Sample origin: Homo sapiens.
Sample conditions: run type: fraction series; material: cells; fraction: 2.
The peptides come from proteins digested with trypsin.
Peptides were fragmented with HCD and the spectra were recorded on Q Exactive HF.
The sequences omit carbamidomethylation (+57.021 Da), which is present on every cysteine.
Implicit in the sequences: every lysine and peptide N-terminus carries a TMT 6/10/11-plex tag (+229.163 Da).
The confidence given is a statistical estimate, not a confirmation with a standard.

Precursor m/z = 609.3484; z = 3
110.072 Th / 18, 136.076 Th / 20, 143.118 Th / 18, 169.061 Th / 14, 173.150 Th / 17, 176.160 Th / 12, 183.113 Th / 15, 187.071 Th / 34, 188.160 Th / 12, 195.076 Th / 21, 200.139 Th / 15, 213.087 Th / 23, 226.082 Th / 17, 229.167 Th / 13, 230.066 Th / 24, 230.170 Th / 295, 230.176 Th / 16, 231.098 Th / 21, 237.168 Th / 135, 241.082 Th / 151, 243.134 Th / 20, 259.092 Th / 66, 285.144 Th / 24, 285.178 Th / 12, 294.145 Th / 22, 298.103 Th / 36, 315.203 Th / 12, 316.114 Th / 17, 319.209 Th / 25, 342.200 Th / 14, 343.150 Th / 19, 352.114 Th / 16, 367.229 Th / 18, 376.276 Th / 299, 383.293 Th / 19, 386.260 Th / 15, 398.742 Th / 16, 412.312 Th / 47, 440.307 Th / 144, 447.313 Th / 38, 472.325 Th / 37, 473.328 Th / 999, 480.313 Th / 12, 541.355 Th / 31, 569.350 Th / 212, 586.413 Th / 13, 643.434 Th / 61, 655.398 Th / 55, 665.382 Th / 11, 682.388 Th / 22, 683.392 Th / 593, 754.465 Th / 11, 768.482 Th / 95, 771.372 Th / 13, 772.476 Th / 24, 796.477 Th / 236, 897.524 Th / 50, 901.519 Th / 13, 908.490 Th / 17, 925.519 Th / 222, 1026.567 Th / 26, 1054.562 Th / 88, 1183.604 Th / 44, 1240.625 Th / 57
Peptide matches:
1) PLENLEEEGLPK - 99%
Elemental formula: C76[13C]8H138N16[15N]2O26
Error: -0.3 ppm
Intensity explained: 88%
Protein match: 26S proteasome non-ATPase regulatory subunit 6 (PSMD6, Q15008)
Location: 2-13
Measured neutral mass: 1825.023 Da
Order taken from the database: P1-L2
Assigned peaks: 169.061 -> int. EG-18, 187.071 -> int. EG, 230.170 -> intact tag, 231.098 -> int. EE-28, 237.168 -> y2^2, 241.082 -> int. EE-18, 243.134 -> int. LE, 259.092 -> int. EE, 298.103 -> int. EEG-18, 316.114 -> int. EEG, 376.276 -> y1, 412.312 -> a2, 440.307 -> b2, 473.328 -> y2, 541.355 -> a3, 569.350 -> b3, 586.413 -> y3, 643.434 -> y4, 655.398 -> a4, 665.382 -> b4-18, 683.392 -> b4, 754.465 -> y5-18, 768.482 -> a5, 772.476 -> y5, 796.477 -> b5, 897.524 -> a6, 901.519 -> y6, 908.490 -> b6-17, 925.519 -> b6, 1026.567 -> a7, 1054.562 -> b7, 1183.604 -> b8, 1240.625 -> b9